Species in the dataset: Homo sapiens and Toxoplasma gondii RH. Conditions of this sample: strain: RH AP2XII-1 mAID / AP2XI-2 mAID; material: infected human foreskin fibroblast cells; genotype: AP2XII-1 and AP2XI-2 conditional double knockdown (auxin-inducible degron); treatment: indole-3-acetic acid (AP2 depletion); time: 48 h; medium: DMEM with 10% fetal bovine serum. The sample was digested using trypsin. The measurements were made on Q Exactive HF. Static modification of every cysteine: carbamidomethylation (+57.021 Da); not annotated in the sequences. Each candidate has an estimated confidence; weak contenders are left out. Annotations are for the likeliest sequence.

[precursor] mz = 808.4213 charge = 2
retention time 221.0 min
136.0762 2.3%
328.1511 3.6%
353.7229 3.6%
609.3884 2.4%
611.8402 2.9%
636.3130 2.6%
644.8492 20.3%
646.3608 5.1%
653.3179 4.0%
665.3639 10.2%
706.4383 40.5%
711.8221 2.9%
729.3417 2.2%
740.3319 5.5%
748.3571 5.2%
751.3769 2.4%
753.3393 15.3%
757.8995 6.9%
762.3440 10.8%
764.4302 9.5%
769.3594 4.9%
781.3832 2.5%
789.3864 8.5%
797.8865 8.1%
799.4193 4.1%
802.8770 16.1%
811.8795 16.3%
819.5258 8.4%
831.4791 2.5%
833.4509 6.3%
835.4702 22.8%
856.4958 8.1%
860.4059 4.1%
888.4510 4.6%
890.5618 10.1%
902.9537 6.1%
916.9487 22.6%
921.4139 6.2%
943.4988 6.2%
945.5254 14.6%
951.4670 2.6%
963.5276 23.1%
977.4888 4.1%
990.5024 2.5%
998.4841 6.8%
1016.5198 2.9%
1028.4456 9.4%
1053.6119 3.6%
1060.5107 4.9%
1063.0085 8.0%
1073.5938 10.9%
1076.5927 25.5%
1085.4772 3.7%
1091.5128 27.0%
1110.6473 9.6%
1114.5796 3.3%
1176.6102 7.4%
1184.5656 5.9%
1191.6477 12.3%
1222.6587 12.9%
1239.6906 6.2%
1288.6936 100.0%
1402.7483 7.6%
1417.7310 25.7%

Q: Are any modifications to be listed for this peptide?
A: No modification to report.

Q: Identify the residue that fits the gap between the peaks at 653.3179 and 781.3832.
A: The observed gap, 128.0653, agrees with the residue mass of glutamine (Q), 128.0586.

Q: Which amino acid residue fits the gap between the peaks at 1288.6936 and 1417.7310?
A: The observed gap, 129.0374, agrees with the residue mass of glutamate (E), 129.0426.

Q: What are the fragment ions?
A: 665.3639 [y_5] | 764.4302 [y_6] | 835.4702 [y_7] | 963.5276 [y_8] | 1191.6477 [y_10] | 1288.6936 [y_11] | 644.8492 [y_11(2+)] | 1417.7310 [y_12] | 757.8995 [y_13(2+)] | 328.1511 [b_3] | 653.3179 [b_6] | 781.3832 [b_7] | 951.4670 [b_9] | 945.5254 [y_8-18] | 799.4193 [prec-18(2+)]

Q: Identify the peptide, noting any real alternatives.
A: TPEPDLQAVTEFIR - confident, 99%

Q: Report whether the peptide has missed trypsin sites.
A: None.